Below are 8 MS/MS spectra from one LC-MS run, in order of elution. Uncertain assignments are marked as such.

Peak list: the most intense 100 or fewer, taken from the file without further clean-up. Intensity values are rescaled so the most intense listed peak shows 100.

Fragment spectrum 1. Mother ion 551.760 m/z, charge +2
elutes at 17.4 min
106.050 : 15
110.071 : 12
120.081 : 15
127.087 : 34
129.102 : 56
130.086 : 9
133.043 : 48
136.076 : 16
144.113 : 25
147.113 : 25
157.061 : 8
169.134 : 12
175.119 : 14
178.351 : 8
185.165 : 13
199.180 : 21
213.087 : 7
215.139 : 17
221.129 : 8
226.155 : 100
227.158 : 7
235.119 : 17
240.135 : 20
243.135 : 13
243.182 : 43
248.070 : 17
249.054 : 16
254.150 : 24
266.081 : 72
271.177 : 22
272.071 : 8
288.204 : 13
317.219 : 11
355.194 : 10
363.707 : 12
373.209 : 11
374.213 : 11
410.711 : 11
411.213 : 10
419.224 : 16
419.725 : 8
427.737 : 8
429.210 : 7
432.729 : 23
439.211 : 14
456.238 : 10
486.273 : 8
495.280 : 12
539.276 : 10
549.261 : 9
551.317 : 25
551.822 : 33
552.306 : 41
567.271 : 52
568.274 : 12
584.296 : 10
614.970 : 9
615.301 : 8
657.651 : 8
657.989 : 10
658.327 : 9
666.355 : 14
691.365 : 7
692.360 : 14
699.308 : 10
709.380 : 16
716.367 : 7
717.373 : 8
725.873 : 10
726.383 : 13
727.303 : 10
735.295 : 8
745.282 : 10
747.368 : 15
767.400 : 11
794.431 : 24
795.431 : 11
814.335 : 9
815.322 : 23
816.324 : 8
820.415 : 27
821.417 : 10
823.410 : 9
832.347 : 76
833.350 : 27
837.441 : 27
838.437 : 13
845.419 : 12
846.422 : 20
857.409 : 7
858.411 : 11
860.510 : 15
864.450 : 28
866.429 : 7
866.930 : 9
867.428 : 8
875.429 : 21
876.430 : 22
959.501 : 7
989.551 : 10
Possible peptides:
1. K[+43.0058]VPHGFQC[+57.0215]S, probability 20%
2. [+43.0058]-KVPHGFQC[+57.0215]S, probability 10%
The site of the modification is ambiguous.
Marked peaks under the best match: 106.050 is y1 +S, 266.081 is y2 +C[+57.0215], 735.295 is y6, 832.347 is y7 +P, 271.177 is b2 +K[+43.0058]V, 709.380 is b6, 355.194 is b6^2, 837.441 is b7 +Q, 419.224 is b7^2, 248.070 is y2-H2O, 814.335 is y7-H2O, 815.322 is y7-NH3, 254.150 is b2-NH3, 691.365 is b6-H2O, 692.360 is b6-NH3, 820.415 is b7-NH3, 410.711 is b7-NH3^2, 144.113 is a1, 243.182 is a2, 439.211 is PHGF internal, 567.271 is PHGFQ internal, 727.303 is PHGFQC[+57.0215] internal, 110.071 is imm H, 120.081 is imm F, 133.043 is imm C(cam), 411.213 is b7-NH3^2 iso1, 419.725 is b7^2 iso1, 568.274 is PHGFQ internal iso1, 816.324 is y7-NH3 iso1, 821.417 is b7-NH3 iso1, 833.350 is y7 iso1, 838.437 is b7 iso1

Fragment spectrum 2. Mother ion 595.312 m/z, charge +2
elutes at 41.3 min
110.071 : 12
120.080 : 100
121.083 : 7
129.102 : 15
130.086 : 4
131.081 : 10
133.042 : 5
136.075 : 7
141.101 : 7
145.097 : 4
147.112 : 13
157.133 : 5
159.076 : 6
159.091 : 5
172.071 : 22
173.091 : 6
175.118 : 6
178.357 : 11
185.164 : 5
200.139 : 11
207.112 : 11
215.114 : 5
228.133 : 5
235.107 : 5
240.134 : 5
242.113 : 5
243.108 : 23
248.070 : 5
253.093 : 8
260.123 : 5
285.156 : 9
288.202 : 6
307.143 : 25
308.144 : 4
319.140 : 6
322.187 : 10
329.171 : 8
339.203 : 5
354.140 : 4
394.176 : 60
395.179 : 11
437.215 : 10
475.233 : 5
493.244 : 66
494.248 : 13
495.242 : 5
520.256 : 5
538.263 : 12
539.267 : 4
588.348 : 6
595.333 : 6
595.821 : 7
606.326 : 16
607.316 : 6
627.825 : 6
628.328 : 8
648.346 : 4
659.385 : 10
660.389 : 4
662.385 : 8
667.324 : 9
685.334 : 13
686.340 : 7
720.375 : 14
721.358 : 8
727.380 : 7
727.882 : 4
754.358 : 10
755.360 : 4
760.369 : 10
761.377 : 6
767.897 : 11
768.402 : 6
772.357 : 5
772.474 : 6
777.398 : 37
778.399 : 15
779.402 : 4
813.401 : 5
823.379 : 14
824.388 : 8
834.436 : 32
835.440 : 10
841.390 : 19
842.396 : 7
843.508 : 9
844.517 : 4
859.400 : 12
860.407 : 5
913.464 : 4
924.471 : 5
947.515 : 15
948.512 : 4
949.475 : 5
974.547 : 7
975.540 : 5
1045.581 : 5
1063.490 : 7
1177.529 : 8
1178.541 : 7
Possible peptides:
1. [+43.0058]-AGALGDSVSITR, probability 80%
Marked peaks: 175.118 is y1 +R, 662.385 is y6, 777.398 is y7 +D, 834.436 is y8 +G, 947.515 is y9 +L, 172.071 is b2 +[+43.0058]-AG, 243.108 is b3 +A, 760.369 is y7-NH3, 215.114 is a3, 761.377 is y7-NH3 iso1, 778.399 is y7 iso1, 779.402 is y7 iso2, 835.440 is y8 iso1, 948.512 is y9 iso1

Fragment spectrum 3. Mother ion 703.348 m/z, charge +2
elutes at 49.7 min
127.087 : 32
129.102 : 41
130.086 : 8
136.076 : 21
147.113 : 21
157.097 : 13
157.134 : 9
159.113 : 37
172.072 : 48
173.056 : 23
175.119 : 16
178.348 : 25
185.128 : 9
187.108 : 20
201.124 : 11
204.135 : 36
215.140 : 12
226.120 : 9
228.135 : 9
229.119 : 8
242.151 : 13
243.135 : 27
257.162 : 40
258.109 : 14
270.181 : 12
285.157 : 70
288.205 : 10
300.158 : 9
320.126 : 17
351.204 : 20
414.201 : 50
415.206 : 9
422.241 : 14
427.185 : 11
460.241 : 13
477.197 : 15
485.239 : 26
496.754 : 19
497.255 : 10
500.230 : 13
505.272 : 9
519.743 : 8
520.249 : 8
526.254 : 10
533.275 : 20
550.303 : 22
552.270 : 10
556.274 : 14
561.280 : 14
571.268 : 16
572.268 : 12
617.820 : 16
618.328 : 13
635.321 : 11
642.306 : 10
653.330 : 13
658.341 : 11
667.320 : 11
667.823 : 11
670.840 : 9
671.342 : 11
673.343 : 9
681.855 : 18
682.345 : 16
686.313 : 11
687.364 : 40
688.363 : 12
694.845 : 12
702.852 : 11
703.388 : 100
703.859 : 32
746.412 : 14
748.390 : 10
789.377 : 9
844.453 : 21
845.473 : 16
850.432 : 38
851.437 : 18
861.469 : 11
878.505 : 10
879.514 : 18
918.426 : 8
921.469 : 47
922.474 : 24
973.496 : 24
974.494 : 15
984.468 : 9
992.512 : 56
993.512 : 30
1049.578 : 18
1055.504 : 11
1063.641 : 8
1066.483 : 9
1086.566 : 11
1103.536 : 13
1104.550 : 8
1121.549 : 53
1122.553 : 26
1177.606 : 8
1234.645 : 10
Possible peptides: unidentified

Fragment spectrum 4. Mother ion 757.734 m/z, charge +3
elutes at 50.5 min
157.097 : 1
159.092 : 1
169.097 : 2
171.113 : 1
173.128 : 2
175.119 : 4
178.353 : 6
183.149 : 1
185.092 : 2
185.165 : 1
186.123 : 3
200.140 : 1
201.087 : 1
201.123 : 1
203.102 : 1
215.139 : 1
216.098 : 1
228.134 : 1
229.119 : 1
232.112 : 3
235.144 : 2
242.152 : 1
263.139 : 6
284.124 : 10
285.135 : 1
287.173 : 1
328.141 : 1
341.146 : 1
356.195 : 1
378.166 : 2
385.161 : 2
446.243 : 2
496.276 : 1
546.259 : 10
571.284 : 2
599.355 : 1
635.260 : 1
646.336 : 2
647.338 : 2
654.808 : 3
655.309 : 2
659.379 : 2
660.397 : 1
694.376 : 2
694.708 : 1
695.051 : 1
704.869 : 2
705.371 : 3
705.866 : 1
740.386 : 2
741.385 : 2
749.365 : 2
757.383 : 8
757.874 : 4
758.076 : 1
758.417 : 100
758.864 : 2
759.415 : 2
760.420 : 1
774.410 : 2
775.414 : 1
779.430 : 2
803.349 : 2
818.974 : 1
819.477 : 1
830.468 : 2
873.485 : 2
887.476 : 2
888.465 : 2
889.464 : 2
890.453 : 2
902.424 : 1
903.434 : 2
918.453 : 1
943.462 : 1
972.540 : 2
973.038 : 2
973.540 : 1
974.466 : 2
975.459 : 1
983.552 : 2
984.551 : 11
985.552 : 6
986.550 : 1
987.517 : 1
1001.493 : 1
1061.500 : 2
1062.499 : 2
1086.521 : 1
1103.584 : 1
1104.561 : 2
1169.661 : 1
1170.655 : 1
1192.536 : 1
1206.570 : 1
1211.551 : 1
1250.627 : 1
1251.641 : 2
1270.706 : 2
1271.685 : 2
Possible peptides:
1. [+43.0058]-FHGYSPAVVTGKPIDLGGSLGR, probability 85%
Marked peaks: 175.119 is y1 +R, 659.379 is y7, 774.410 is y8 +D, 984.551 is y10 +PI, 1169.661 is y12 +GK, 1270.706 is y13 +T, 818.974 is y17^2, 972.540 is y20^2 +GYS, 694.376 is y21^3 +H, 328.141 is b2 +[+43.0058]-FH, 385.161 is b3 +G, 635.260 is b5 +YS, 803.349 is b7 +PA, 902.424 is b8 +V, 1001.493 is b9 +V, 571.284 is b11-H2O^2, 740.386 is b14-H2O^2, 228.134 is LGG internal, 287.173 is TGK internal, 496.276 is PIDLG internal, 694.708 is y21^3 iso1, 775.414 is y8 iso1, 819.477 is y17^2 iso1, 973.038 is y20^2 iso1, 973.540 is y20^2 iso2, 985.552 is y10 iso1, 986.550 is y10 iso2, 1170.655 is y12 iso1

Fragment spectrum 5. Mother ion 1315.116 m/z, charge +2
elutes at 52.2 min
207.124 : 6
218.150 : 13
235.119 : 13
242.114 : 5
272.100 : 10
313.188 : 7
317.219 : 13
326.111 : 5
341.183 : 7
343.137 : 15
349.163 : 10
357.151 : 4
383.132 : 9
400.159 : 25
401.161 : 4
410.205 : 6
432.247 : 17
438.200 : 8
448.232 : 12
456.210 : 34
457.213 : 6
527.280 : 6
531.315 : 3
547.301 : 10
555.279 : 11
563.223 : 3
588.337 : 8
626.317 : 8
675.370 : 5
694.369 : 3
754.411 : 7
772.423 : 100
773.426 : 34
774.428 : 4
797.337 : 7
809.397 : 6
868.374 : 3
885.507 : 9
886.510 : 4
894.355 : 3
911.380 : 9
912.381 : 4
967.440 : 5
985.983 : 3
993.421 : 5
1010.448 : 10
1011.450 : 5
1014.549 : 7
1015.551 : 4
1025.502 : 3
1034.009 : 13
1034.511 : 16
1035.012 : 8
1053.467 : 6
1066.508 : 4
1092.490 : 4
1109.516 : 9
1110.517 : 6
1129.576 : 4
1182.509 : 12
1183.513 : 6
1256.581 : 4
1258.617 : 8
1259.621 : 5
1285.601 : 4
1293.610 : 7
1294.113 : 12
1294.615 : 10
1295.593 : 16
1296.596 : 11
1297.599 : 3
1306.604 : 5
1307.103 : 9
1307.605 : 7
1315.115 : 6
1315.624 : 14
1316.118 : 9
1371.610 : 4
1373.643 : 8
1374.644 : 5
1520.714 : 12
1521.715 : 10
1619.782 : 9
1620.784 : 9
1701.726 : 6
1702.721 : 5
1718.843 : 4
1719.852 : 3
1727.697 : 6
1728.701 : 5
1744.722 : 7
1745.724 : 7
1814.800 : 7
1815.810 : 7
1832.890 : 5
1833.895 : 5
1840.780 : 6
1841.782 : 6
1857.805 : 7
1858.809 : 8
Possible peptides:
1. [+43.0058]-NNAGYPHNVVFDEDEIPSGVDVAK, probability 75%
Marked peaks: 218.150 is y2 +AK, 317.219 is y3 +V, 432.247 is y4 +D, 531.315 is y5 +V, 588.337 is y6 +G, 675.370 is y7 +S, 772.423 is y8 +P, 885.507 is y9 +I, 1014.549 is y10 +E, 1129.576 is y11 +D, 1258.617 is y12 +E, 1373.643 is y13 +D, 1520.714 is y14 +F, 1619.782 is y15 +V, 1718.843 is y16 +V, 1832.890 is y17 +N, 1034.009 is y19^2 +PH, 272.100 is b2 +[+43.0058]-NN, 343.137 is b3 +A, 400.159 is b4 +G, 563.223 is b5 +Y, 797.337 is b7 +PH, 911.380 is b8 +N, 1010.448 is b9 +V, 1109.516 is b10 +V, 1256.581 is b11 +F, 1371.610 is b12 +D, 1744.722 is b15 +EDE, 1857.805 is b16 +I, 754.411 is y8-H2O, 1025.502 is y19-NH3^2, 326.111 is b3-NH3, 383.132 is b4-NH3, 894.355 is b8-NH3, 993.421 is b9-NH3, 1092.490 is b10-NH3, 1727.697 is b15-NH3, 1840.780 is b16-NH3, 1306.604 is precursor-NH3^2, 1315.115 is precursor^2, 207.124 is PH-CO internal, 235.119 is PH internal, 242.114 is PSG internal, 313.188 is NVV internal, 341.183 is PSGV internal, 349.163 is PHN internal, 448.232 is PHNV internal, 456.210 is PSGVD internal, 547.301 is PHNVV internal, 555.279 is PSGVDV internal, 694.369 is PHNVVF internal, 401.161 is b4 iso1, 457.213 is PSGVD internal iso1, 773.426 is y8 iso1, 774.428 is y8 iso2, 886.510 is y9 iso1, 912.381 is b8 iso1, 1011.450 is b9 iso1, 1015.551 is y10 iso1, 1034.511 is y19^2 iso1, 1035.012 is y19^2 iso2, 1110.517 is b10 iso1, 1259.621 is y12 iso1, 1307.103 is precursor-NH3^2 iso1, 1307.605 is precursor-NH3^2 iso2, 1315.624 is precursor^2 iso1, 1316.118 is precursor^2 iso2, 1374.644 is y13 iso1, 1521.715 is y14 iso1, 1620.784 is y15 iso1, 1719.852 is y16 iso1, 1728.701 is b15-NH3 iso1, 1745.724 is b15 iso1, 1833.895 is y17 iso1, 1841.782 is b16-NH3 iso1, 1858.809 is b16 iso1

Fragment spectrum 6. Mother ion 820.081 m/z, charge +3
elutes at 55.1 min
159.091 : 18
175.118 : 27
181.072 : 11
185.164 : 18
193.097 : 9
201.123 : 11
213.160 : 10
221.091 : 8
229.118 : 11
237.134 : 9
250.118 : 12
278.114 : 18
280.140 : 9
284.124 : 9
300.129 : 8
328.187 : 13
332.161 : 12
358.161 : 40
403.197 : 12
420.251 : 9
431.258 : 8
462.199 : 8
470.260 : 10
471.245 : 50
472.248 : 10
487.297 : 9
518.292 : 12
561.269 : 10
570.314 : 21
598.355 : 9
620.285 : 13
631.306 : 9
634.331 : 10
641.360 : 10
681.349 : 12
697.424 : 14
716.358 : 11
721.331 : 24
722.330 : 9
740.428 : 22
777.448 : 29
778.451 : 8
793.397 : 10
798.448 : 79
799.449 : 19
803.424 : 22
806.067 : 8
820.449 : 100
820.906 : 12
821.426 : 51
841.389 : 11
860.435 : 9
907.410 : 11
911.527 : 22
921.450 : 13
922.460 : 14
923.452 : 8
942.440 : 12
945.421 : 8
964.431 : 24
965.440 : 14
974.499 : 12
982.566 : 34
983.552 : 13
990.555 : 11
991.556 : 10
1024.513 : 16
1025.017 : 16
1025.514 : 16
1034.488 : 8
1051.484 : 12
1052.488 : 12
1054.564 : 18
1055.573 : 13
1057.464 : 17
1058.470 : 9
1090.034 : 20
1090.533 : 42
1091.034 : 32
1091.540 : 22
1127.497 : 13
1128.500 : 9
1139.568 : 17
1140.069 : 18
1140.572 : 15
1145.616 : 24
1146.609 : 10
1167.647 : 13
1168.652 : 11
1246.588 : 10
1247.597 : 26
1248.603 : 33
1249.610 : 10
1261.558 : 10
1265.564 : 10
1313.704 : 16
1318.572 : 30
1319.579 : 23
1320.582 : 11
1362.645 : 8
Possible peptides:
1. [+43.0058]-VKPTTAVVTSLGGFDTC[+57.0215]YSGQVK, probability 45%
2. VK[+43.0058]PTTAVVTSLGGFDTC[+57.0215]YSGQVK, probability 35%
The site of the modification is ambiguous.
Marked peaks under the best match: 431.258 is y4, 518.292 is y5 +S, 681.349 is y6 +Y, 841.389 is y7 +C[+57.0215], 942.440 is y8 +T, 1057.464 is y9 +D, 1261.558 is y11 +GF, 1318.572 is y12 +G, 570.314 is b5, 641.360 is b6 +A, 740.428 is b7 +V, 420.251 is b8^2 +V, 1034.488 is b20-NH3^2, 1058.470 is y9 iso1, 1319.579 is y12 iso1, 1320.582 is y12 iso2

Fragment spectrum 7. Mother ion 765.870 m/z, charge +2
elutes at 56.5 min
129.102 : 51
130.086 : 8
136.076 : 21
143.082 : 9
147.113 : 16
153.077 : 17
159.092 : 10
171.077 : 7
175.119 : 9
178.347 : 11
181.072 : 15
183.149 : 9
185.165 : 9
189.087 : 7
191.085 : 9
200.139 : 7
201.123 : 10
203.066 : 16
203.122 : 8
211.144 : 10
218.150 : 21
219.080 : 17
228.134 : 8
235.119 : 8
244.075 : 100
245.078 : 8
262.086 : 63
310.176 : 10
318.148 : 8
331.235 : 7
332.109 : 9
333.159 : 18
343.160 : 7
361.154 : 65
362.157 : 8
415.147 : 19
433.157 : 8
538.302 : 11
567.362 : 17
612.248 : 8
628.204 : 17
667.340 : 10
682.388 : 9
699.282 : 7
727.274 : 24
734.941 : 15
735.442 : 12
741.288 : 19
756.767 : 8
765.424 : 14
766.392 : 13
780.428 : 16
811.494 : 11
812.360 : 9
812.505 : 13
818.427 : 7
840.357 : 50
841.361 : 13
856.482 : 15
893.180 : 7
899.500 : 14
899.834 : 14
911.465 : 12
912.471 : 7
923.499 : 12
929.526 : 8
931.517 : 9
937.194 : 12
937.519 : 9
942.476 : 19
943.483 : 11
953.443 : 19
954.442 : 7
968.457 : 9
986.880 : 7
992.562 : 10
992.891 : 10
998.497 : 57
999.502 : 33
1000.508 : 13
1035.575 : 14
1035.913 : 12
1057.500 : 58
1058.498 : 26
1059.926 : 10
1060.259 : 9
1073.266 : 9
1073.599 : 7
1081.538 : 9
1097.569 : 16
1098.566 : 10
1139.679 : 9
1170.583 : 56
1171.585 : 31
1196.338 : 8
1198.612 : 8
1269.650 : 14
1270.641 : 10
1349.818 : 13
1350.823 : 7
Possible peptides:
1. [+43.0058]-SMVIDMEDHVLKA, probability 85%
Marked peaks: 218.150 is y2 +KA, 331.235 is y3 +L, 567.362 is y5 +HV, 682.388 is y6 +D, 942.476 is y8 +ME, 1057.500 is y9 +D, 1170.583 is y10 +I, 1269.650 is y11 +V, 262.086 is b2 +[+43.0058]-SM, 361.154 is b3 +V, 200.139 is y2-H2O, 201.123 is y2-NH3, 244.075 is b2-H2O, 333.159 is a3, 245.078 is b2-H2O iso1, 362.157 is b3 iso1, 943.483 is y8 iso1, 1058.498 is y9 iso1, 1171.585 is y10 iso1

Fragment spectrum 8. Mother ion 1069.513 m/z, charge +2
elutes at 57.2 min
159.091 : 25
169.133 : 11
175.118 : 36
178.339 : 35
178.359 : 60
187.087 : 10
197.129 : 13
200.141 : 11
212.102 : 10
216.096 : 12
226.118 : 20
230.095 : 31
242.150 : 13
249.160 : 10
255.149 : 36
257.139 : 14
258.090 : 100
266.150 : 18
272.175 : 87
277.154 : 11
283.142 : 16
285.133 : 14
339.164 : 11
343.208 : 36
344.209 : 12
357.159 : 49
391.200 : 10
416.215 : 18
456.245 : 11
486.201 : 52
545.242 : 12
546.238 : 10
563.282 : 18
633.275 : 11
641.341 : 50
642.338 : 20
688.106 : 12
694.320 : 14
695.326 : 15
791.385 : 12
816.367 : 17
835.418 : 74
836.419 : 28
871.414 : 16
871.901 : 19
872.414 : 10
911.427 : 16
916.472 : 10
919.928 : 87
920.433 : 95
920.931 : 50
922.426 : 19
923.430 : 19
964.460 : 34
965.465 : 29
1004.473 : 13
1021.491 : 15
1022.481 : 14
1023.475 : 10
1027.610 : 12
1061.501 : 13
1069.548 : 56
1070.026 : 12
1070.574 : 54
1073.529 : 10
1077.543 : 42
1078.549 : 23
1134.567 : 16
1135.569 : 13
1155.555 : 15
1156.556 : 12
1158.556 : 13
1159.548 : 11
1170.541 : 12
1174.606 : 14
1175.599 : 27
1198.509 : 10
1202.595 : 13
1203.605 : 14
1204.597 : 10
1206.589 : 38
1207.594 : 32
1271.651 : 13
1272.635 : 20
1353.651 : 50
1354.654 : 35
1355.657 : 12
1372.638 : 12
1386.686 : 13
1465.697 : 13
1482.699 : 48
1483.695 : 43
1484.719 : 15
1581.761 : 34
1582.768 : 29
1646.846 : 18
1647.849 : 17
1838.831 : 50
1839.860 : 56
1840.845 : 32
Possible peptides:
1. WIPC[+57.0215]VEFELEH[+57.0215]GFVYR, probability 75%
Marked peaks: 175.118 is y1 +R, 641.341 is y5, 835.418 is y6 +H[+57.0215], 964.460 is y7 +E, 1077.543 is y8 +L, 1206.589 is y9 +E, 1353.651 is y10 +F, 1482.699 is y11 +E, 1581.761 is y12 +V, 791.385 is y12^2, 1838.831 is y14 +PC[+57.0215], 919.928 is y14^2, 272.175 is a2, 357.159 is PC[+57.0215]V internal, 486.201 is PC[+57.0215]VE internal, 159.091 is imm W, 836.419 is y6 iso1, 920.433 is y14^2 iso1, 920.931 is y14^2 iso2, 965.465 is y7 iso1, 1078.549 is y8 iso1, 1207.594 is y9 iso1, 1354.654 is y10 iso1, 1355.657 is y10 iso2, 1483.695 is y11 iso1, 1582.768 is y12 iso1

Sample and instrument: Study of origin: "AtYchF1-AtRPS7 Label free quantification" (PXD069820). The sample is from Arabidopsis thaliana. Conditions of this sample: material: whole seedlings; time: 11 days old. Proteins were cut into peptides with trypsin. These are HCD spectra acquired on Orbitrap Fusion Lumos.